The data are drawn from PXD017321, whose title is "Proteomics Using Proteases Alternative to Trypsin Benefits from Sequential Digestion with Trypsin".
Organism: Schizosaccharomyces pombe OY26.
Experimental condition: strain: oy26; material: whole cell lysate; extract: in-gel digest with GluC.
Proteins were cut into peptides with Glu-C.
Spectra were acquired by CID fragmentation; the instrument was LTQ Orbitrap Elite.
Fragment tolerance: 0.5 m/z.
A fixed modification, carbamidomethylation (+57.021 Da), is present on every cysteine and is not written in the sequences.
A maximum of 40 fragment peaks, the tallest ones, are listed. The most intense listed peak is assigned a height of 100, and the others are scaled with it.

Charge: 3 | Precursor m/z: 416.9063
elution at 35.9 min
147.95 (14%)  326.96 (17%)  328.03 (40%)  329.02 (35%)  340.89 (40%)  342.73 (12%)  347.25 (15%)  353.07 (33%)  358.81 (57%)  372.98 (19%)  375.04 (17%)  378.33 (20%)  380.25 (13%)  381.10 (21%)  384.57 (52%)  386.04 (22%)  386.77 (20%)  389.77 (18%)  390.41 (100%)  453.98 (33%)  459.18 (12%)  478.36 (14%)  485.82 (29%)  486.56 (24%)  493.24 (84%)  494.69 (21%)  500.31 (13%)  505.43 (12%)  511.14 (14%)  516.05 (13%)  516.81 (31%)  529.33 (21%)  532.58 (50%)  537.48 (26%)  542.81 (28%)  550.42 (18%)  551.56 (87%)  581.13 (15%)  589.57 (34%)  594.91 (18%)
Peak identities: 147.95 (y1 +E) | 375.04 (y3 +NI) | 532.58 (y8++) | 589.57 (y9++ +N) | 494.69 (b8++) | 551.56 (b9++ +I)
Best match: ANLRKYKNIE
Assignment confidence: confident
Precursor error: -1.2 ppm
Share of listed intensity explained: 19%
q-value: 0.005
Protein's organism: Schizosaccharomyces pombe
Precursor neutral mass: 1247.697 Da
Stretches of unproven order: L3-K7